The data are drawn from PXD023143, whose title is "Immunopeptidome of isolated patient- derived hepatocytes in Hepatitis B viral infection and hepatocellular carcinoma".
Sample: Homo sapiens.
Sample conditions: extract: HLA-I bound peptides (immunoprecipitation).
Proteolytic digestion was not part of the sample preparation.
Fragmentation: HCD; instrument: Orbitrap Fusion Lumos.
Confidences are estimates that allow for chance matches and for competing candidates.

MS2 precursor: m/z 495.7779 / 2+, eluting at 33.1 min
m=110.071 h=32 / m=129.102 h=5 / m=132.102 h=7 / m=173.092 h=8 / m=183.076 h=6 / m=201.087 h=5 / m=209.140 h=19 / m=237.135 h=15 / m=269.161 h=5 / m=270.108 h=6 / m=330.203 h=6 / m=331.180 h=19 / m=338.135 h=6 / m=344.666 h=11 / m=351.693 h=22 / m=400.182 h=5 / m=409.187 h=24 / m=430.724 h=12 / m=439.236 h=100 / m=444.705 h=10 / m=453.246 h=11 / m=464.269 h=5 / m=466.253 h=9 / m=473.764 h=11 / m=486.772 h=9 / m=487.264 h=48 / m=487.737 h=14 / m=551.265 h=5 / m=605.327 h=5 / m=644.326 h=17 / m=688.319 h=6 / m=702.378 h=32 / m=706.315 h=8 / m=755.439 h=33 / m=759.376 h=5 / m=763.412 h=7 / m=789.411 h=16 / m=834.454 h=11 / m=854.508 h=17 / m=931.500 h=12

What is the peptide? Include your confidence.
RAYNRPTL (almost certain, 99%)

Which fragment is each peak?
prec-NH3++ 487.264; b5++ 331.180; b5-NH3 644.326; y7 834.454; prec-H2O++ 486.772; y6 763.412; y1 132.102; y3 330.203

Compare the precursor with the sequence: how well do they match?
Calc. m/z 495.7776, error +0.6 ppm.

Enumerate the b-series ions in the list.
b5.